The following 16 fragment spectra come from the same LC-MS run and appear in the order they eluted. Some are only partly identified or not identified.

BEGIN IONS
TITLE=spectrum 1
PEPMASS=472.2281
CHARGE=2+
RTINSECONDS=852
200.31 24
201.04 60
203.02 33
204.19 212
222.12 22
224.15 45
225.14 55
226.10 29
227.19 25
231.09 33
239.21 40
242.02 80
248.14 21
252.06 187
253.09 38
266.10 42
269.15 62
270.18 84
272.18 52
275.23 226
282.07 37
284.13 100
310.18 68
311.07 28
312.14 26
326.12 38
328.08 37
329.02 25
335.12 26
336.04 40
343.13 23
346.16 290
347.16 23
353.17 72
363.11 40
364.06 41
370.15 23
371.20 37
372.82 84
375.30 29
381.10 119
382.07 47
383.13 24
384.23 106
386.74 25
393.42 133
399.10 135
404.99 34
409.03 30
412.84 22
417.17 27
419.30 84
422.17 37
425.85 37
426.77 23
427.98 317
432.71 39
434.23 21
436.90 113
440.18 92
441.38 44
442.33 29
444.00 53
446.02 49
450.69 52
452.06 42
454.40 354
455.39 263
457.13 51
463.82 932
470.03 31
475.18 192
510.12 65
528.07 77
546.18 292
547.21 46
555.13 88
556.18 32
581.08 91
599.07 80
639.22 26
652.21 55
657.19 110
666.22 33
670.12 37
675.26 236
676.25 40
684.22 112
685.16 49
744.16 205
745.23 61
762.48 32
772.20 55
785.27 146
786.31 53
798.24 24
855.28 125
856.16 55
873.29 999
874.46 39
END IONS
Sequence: no reliable match

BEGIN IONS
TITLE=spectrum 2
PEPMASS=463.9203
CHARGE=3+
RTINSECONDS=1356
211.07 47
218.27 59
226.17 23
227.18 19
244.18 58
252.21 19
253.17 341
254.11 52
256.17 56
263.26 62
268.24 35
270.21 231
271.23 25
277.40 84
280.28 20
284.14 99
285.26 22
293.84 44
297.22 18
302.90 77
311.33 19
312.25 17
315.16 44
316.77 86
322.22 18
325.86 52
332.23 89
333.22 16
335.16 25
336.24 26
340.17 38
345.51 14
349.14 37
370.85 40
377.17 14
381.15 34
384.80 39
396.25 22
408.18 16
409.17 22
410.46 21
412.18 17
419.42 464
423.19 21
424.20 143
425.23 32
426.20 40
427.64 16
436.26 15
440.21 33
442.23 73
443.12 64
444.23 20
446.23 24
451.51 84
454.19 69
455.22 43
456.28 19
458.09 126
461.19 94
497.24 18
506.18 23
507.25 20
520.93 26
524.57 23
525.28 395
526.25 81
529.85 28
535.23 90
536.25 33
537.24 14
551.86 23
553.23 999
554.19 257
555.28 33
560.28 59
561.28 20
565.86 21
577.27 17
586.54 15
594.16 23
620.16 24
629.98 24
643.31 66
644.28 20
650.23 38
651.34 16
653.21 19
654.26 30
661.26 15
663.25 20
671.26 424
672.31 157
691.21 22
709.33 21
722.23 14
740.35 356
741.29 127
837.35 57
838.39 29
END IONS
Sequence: LRPGEPPT[-18.0106]VENAK
ID confidence: 0.85
Identified fragments: 332.23: y3, 461.19: y4, 560.28: y5, 643.31: y6, 740.35: y7, 837.35: y8, 419.42: y8^2, 270.21: b2, 424.20: b4, 553.23: b5, 277.40: b5^2, 650.23: b6, 253.17: b2-NH3, 535.23: b5-H2O, 316.77: b6-H2O^2, 525.28: a5, 458.09: prec-H2O^3, 425.23: b4 13C, 554.19: b5 13C, 561.28: y5 13C, 644.28: y6 13C, 651.34: b6 13C, 741.29: y7 13C, 838.39: y8 13C

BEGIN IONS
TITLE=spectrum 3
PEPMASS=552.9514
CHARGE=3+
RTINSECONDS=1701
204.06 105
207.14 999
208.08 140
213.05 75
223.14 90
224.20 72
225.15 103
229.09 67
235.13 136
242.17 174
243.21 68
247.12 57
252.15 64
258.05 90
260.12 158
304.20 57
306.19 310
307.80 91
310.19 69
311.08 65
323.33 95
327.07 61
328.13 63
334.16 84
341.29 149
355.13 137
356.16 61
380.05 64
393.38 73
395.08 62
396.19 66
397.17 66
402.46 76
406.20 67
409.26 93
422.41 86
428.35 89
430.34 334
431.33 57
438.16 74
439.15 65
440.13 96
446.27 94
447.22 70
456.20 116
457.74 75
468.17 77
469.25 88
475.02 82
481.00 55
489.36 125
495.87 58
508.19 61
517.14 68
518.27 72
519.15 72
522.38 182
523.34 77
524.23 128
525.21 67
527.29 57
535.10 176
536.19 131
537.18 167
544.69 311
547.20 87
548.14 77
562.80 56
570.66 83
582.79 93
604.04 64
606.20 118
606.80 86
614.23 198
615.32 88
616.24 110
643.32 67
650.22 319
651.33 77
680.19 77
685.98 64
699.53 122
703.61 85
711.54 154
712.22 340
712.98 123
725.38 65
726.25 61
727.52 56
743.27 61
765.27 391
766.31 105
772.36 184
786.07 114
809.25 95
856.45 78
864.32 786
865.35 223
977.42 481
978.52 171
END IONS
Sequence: SFSEK[+70.0419]HQEPAWLK
ID confidence: 0.80
Identified fragments: 260.12: y2, 446.27: y3, 517.14: y4, 614.23: y5, 307.80: y5^2, 743.27: y6, 712.22: y11^2, 475.02: y11^3, 524.23: y12^3, 235.13: b2, 457.74: b7^2, 522.38: b8^2, 570.66: b9^2, 606.20: b10^2, 699.53: b11^2, 242.17: y2-H2O, 207.14: a2, 547.20: prec-H2O^3, 615.32: y5 13C

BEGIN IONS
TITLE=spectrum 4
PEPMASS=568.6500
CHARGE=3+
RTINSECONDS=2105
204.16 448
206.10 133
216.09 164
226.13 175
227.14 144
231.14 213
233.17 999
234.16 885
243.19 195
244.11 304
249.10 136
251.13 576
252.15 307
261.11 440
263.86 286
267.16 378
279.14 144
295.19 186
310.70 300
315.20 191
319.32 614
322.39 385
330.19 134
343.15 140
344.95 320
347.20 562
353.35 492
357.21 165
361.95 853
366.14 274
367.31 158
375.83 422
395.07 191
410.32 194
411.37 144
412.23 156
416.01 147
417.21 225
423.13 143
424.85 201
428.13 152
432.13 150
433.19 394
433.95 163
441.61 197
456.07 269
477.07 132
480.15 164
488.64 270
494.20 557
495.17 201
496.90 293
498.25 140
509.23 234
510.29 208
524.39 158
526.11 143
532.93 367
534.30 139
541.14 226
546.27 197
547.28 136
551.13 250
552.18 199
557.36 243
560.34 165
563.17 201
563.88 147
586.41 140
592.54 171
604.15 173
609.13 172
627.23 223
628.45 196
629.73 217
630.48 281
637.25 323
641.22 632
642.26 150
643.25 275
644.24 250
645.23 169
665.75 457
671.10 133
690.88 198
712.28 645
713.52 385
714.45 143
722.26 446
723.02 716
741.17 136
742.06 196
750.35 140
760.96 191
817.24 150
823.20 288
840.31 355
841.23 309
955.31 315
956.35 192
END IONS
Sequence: FLNASGK[+70.0419]VNVATIDGK
ID confidence: 0.25
Identified fragments: 204.16: y2, 319.32: y3, 432.13: y4, 604.15: y6, 629.73: y12^2, 665.75: y13^2, 722.26: y14^2, 261.11: b2, 637.25: b12^2, 233.17: a2, 347.20: a3, 586.41: y11^2 or b11^2

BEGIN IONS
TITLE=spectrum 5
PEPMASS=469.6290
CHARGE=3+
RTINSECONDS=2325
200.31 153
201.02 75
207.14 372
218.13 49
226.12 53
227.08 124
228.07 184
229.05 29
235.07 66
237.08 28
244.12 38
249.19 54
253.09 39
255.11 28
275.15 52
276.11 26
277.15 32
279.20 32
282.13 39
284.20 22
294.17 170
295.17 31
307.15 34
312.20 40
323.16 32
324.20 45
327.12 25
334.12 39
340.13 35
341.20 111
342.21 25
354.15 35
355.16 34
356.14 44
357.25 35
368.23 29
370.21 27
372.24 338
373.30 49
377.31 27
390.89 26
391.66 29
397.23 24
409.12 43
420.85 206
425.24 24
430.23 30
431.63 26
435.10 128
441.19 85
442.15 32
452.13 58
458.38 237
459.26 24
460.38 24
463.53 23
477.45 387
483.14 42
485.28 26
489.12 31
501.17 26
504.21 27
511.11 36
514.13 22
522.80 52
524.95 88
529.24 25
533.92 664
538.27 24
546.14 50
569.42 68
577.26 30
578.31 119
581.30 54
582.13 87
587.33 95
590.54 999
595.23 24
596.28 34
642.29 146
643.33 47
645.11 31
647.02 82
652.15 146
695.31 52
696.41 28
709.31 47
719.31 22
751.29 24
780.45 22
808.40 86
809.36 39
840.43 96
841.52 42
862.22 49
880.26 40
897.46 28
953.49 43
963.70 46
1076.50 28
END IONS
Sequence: NLLLIK[+70.0419]GNVPGAK
ID confidence: 0.55
Identified fragments: 218.13: y2, 275.15: y3, 372.24: y4, 642.29: y7, 840.43: y8, 420.85: y8^2, 953.49: y9, 477.45: y9^2, 533.92: y10^2, 590.54: y11^2, 647.02: y12^2, 228.07: b2, 341.20: b3, 323.16: b3-H2O, 373.30: y4 13C, 643.33: y7 13C, 841.52: y8 13C

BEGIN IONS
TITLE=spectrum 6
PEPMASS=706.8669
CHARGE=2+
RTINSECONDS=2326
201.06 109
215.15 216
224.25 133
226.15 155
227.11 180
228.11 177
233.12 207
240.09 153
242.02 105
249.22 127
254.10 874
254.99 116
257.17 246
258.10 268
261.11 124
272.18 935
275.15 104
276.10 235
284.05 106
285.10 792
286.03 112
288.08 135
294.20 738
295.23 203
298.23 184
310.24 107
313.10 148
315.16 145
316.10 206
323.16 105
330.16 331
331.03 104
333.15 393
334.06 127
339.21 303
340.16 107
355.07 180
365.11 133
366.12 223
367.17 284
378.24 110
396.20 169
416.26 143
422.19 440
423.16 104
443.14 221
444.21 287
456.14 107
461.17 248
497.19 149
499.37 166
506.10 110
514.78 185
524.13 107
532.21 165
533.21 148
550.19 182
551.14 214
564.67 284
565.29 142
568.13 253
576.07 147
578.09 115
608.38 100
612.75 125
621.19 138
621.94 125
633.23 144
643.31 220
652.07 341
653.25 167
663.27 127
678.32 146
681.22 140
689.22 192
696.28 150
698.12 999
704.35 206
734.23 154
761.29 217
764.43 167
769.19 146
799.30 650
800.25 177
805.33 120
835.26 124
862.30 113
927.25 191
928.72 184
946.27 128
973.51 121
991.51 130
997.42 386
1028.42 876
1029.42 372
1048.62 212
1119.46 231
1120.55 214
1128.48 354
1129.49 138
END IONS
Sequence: GNIMK[+70.0419]FTEGAFK
ID confidence: 0.85
Identified fragments: 294.20: y2, 365.11: y3, 422.19: y4, 551.14: y5, 652.07: y6, 799.30: y7, 997.42: y8, 499.37: y8^2, 1128.48: y9, 285.10: b3, 416.26: b4, 761.29: b6, 862.30: b7, 1119.46: b10, 276.10: y2-H2O, 257.17: a3, 698.12: prec-H2O^2, 423.16: y4 13C, 653.25: y6 13C, 800.25: y7 13C, 1129.49: y9 13C

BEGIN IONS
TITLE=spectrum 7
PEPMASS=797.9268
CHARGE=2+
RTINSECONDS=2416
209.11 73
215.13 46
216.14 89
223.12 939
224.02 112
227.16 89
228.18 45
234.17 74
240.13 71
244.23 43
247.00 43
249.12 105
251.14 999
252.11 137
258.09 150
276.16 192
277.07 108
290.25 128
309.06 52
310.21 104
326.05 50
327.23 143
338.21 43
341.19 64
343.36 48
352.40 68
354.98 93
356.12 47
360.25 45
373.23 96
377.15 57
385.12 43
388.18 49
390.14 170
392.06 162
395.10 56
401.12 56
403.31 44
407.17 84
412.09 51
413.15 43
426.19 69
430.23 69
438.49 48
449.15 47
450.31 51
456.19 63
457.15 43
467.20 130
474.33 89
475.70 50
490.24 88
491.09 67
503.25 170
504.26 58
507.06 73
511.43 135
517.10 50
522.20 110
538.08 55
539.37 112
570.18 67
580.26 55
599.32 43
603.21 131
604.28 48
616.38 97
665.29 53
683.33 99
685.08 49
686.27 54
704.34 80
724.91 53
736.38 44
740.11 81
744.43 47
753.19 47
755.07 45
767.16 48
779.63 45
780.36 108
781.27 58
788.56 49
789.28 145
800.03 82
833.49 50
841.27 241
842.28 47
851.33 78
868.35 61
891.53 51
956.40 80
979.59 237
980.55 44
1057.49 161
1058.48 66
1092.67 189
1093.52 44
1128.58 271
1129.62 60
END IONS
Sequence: K[+70.0419]QFETFQILNEK
ID confidence: 0.45
Identified fragments: 276.16: y2, 390.14: y3, 503.25: y4, 616.38: y5, 744.43: y6, 891.53: y7, 327.23: b2, 474.33: b3, 603.21: b4, 704.34: b5, 851.33: b6, 979.59: b7, 1092.67: b8, 258.09: y2-H2O, 599.32: y5-NH3, 310.21: b2-NH3, 456.19: b3-H2O, 686.27: b5-H2O, 833.49: b6-H2O, 789.28: prec-H2O^2, 504.26: y4 13C, 604.28: b4 13C, 980.55: b7 13C, 1093.52: b8 13C

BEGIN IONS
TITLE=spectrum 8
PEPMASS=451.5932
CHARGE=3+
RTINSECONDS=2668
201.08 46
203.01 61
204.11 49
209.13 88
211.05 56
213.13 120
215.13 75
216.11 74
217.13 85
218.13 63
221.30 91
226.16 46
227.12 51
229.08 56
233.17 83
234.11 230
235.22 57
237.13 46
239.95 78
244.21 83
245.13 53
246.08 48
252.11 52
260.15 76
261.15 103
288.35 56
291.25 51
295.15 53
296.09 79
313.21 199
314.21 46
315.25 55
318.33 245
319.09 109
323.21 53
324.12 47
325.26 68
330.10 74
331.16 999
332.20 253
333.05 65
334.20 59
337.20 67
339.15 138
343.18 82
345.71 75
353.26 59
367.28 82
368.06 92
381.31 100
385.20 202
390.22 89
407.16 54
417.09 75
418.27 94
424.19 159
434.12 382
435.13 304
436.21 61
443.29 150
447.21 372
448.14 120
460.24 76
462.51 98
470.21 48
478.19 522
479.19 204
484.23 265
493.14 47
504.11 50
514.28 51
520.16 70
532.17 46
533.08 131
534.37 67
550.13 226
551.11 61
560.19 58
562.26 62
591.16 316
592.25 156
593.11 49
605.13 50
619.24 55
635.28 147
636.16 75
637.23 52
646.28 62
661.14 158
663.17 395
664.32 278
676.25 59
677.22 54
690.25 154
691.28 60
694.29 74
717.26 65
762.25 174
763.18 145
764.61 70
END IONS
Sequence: MK[+70.0419]YGIVLFPSK
ID confidence: 0.80
Identified fragments: 234.11: y2, 331.16: y3, 478.19: y4, 591.16: y5, 690.25: y6, 330.10: b2, 493.14: b3, 550.13: b4, 663.17: b5, 762.25: b6, 533.08: b4-NH3, 479.19: y4 13C, 551.11: b4 13C, 592.25: y5 13C, 691.28: y6 13C

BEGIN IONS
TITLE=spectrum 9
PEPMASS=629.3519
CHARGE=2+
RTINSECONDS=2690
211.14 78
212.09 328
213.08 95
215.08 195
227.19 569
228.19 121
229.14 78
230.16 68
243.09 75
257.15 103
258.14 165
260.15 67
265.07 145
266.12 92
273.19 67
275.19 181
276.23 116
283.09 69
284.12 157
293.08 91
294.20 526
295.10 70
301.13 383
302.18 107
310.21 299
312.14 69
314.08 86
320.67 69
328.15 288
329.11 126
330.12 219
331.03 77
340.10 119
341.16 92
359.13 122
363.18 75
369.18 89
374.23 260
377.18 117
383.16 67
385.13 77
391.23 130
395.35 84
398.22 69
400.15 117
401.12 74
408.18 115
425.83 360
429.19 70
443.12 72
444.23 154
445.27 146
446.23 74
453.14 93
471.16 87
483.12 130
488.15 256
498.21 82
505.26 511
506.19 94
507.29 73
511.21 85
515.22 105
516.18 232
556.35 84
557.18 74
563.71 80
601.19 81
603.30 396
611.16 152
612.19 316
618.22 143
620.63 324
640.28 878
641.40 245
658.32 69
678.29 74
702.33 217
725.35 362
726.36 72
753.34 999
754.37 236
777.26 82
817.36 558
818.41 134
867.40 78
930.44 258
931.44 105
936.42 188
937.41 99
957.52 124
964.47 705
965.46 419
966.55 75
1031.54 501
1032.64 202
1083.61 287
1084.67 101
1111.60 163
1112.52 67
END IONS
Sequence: GSRPIELPNFK
ID confidence: 0.99
Identified fragments: 294.20: y2, 408.18: y3, 505.26: y4, 618.22: y5, 374.23: y6^2, 957.52: y8, 301.13: b3, 398.22: b4, 511.21: b5, 640.28: b6, 320.67: b6^2, 753.34: b7, 425.83: b8^2, 964.47: b9, 1111.60: b10, 283.09: b3-H2O, 284.12: b3-NH3, 273.19: a3, 1083.61: a10, 620.63: prec-H2O^2, 506.19: y4 13C, 641.40: b6 13C, 754.37: b7 13C, 965.46: b9 13C, 1112.52: b10 13C

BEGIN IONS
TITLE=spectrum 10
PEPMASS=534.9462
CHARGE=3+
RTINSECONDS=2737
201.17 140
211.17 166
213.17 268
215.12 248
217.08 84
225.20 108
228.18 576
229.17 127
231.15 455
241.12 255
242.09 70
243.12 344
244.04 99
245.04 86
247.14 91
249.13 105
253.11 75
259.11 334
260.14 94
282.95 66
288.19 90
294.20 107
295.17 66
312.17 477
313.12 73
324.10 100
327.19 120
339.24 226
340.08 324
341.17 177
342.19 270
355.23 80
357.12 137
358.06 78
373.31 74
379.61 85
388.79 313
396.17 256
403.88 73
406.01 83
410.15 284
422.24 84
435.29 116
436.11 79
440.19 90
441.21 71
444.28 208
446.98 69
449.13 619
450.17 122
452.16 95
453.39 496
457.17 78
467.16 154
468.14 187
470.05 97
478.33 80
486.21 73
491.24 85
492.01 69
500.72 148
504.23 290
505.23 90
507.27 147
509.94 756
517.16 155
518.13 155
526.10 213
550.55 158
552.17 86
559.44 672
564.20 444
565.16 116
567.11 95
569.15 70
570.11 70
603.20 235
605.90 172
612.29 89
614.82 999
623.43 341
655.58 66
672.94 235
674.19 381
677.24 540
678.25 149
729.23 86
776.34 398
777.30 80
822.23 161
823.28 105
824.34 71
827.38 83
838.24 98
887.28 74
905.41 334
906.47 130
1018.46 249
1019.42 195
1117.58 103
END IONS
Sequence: EEVQVLEVIDHHR
ID confidence: 0.99
Identified fragments: 312.17: y2, 449.13: y3, 225.20: y3^2, 564.20: y4, 677.24: y5, 339.24: y5^2, 776.34: y6, 388.79: y6^2, 905.41: y7, 453.39: y7^2, 1018.46: y8, 509.94: y8^2, 1117.58: y9, 559.44: y9^2, 373.31: y9^3, 623.43: y10^2, 672.94: y11^2, 259.11: b2, 486.21: b4, 827.38: b7, 468.14: b4-H2O, 231.15: a2, 340.08: b3-H2O or y8^3, 450.17: y3 13C, 565.16: y4 13C, 678.25: y5 13C, 777.30: y6 13C, 906.47: y7 13C, 1019.42: y8 13C

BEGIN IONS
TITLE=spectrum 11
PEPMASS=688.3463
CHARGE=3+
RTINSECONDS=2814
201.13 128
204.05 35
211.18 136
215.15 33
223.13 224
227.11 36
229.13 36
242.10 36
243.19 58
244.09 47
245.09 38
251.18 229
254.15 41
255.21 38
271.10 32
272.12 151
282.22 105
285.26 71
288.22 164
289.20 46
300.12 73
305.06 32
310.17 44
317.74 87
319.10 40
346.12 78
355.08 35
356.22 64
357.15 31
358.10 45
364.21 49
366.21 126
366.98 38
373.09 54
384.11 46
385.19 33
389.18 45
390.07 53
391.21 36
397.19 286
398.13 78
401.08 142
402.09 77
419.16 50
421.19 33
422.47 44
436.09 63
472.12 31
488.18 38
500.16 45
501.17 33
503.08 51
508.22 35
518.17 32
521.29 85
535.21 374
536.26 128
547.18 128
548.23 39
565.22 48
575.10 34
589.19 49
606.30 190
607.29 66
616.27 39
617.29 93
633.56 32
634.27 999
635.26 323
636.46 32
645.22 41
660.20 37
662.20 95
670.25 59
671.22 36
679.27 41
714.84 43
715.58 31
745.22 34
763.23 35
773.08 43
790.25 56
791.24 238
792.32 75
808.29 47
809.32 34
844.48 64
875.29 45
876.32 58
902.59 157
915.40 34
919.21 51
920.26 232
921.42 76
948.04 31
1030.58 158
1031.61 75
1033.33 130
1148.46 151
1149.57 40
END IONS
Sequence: no confident match

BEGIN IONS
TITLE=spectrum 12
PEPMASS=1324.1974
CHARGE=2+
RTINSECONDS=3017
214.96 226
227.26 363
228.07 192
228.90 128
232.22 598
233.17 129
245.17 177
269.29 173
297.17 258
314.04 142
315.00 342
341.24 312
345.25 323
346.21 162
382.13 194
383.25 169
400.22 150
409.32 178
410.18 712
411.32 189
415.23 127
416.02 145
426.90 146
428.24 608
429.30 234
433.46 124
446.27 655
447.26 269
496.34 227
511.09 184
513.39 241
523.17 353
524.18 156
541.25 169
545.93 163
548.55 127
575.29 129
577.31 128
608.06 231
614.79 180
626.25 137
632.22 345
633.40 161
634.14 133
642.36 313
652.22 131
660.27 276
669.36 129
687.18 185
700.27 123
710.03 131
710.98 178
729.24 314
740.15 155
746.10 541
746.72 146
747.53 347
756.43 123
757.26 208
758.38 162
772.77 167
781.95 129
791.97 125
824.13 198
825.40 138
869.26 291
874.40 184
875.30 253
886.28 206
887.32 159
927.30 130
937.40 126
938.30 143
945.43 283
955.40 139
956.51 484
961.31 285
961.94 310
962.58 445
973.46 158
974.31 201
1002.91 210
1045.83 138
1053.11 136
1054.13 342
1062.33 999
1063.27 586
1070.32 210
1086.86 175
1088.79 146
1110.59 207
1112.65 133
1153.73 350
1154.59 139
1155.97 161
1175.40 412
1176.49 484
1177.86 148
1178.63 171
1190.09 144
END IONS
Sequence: LLNSLTDESLKQEITSQNWTLGR isolated at M+1
ID confidence: 0.98
Identified fragments: 232.22: y2, 345.25: y3, 446.27: y4, 632.22: y5, 746.10: y6, 874.40: y7, 961.31: y8, 1062.33: y9, 1175.40: y10, 1153.73: y20^2, 227.26: b2, 341.24: b3, 428.24: b4, 541.25: b5, 642.36: b6, 757.26: b7, 886.28: b8, 973.46: b9, 410.18: b4-H2O, 523.17: b5-H2O, 955.40: b9-H2O, 956.51: b9-NH3, 400.22: a4, 513.39: a5, 945.43: a9 or y16^2, 429.30: b4 13C, 447.26: y4 13C, 524.18: b5-H2O 13C, 633.40: y5 13C, 1063.27: y9 13C

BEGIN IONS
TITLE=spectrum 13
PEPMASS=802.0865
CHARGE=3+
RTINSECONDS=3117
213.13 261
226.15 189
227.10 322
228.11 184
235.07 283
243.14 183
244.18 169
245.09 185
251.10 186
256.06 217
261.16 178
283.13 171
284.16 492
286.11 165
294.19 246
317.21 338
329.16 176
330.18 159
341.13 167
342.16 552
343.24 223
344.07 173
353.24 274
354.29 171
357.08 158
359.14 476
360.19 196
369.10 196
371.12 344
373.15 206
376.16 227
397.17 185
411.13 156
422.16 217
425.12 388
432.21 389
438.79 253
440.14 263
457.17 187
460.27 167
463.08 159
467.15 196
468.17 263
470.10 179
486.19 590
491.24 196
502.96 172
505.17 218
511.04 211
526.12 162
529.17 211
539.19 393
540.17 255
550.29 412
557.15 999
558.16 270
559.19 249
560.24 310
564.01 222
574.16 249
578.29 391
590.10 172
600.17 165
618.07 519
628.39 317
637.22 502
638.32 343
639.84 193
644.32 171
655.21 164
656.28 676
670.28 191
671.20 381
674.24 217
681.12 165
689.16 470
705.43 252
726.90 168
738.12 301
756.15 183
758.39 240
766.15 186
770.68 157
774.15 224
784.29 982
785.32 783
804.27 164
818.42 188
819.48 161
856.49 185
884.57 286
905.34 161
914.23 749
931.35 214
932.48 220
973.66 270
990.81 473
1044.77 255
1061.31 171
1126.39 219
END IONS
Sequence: LLDVHPQGAISFSGK[+70.0419]FPDMFK
ID confidence: 0.85
Identified fragments: 294.19: y2, 425.12: y3, 540.17: y4, 637.22: y5, 784.29: y6, 914.23: y16^2, 227.10: b2, 342.16: b3, 578.29: b5, 931.35: b9, 639.84: b12^2, 884.57: b16^2, 990.81: b18^2, 560.24: b5-H2O

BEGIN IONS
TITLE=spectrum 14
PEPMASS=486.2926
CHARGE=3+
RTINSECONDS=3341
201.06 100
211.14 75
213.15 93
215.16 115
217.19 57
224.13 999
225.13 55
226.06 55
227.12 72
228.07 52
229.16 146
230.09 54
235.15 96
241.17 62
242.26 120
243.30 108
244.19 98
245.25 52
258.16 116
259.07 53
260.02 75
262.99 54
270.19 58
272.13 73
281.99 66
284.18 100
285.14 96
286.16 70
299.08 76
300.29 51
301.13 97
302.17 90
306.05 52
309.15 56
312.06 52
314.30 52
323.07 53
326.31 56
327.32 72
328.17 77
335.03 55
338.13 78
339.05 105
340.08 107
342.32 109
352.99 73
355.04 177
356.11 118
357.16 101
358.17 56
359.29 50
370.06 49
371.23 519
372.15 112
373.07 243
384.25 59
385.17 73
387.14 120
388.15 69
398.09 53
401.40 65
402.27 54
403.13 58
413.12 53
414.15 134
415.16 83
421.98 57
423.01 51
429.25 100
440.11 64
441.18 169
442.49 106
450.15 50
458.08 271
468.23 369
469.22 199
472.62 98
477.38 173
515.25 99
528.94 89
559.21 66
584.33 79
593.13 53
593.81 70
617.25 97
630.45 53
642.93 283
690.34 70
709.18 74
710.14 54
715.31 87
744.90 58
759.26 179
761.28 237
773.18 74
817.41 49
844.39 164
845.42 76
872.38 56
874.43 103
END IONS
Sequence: TAVELVESLLGKK[+70.0419]
ID confidence: 0.20
Also possible: TAVELVESLLGK[+70.0419]K (prob. 0.15)
The fragments leave the site open.
Identified fragments (top candidate): 217.19: y1, 515.25: y4, 715.31: y6, 844.39: y7, 472.62: y8^2, 642.93: y11^2, 272.13: b3, 371.23: b7^2, 845.42: y7 13C

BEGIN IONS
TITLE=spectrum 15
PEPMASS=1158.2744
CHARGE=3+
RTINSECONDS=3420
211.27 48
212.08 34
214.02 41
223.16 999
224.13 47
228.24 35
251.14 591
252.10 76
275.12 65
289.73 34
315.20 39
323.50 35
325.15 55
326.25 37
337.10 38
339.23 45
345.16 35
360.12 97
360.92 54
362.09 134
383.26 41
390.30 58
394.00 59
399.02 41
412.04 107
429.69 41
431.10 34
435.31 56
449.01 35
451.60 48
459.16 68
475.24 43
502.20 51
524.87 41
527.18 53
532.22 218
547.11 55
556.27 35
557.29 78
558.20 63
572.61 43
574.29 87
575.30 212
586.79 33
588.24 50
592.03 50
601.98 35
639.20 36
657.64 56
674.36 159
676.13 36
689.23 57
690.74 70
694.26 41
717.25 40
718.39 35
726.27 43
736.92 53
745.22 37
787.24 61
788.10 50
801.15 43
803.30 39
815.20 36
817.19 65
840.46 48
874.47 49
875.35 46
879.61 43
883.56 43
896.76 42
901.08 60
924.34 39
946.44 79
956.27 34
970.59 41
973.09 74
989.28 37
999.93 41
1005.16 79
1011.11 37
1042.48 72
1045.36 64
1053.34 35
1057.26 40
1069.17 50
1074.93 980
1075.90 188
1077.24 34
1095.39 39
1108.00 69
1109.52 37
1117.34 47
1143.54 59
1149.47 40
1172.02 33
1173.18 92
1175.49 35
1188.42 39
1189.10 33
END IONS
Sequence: HIPLNSYVSLDKPIFDEESDRTLLDVISGAK isolated at M+1
ID confidence: 0.70
Identified fragments: 275.12: y3, 362.09: y4, 475.24: y5, 574.29: y6, 1074.93: y29^3, 251.14: b2, 575.30: b5, 556.27: y6-H2O, 223.16: a2

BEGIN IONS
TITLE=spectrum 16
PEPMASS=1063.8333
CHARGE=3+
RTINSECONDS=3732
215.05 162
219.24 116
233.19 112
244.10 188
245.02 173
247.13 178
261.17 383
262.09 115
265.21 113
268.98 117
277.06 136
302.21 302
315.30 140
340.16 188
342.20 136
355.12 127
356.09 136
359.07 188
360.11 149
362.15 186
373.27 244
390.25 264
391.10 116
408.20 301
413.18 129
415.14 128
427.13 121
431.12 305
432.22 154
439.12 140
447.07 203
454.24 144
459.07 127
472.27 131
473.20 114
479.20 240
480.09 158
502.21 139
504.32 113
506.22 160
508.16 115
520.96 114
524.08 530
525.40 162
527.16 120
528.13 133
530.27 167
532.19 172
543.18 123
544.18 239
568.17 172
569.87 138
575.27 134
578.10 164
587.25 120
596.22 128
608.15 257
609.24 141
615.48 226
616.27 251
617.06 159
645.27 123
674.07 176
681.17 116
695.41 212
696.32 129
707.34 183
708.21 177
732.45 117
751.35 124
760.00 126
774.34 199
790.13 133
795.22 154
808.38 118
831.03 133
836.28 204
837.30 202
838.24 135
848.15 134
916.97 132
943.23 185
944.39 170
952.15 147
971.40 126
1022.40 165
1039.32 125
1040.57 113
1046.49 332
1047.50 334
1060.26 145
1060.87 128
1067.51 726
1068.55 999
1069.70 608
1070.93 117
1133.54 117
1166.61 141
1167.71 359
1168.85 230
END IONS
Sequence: EDYGIAENFLYTLN[+0.9840]GEEPSPIEVEAFNK
ID confidence: 0.45
Also possible: EDYGIAEN[+0.9840]FLYTLNGEEPSPIEVEAFNK (prob. 0.30); EDYGIAENFLYTLNGEEPSPIEVEAFN[+0.9840]K (prob. 0.05)
The fragments leave the site open.
Identified fragments (top candidate): 261.17: y2, 408.20: y3, 479.20: y4, 608.15: y5, 707.34: y6, 836.28: y7, 1046.49: y9, 524.08: y9^2, 1133.54: y10, 831.03: y15^2, 578.10: b5, 1039.32: b9

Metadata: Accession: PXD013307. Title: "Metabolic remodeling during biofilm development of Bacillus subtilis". Sample species: Bacillus subtilis subsp. subtilis NCIB 3610 = ATCC 6051 = DSM 10. Sample conditions: strain: NCIB 3610; material: pellicle biofilm cells; time: 28 h. The peptides result from digestion with trypsin. Fragmentation mode: HCD. Low-resolution MS/MS; allow 0.5 m/z on fragment masses.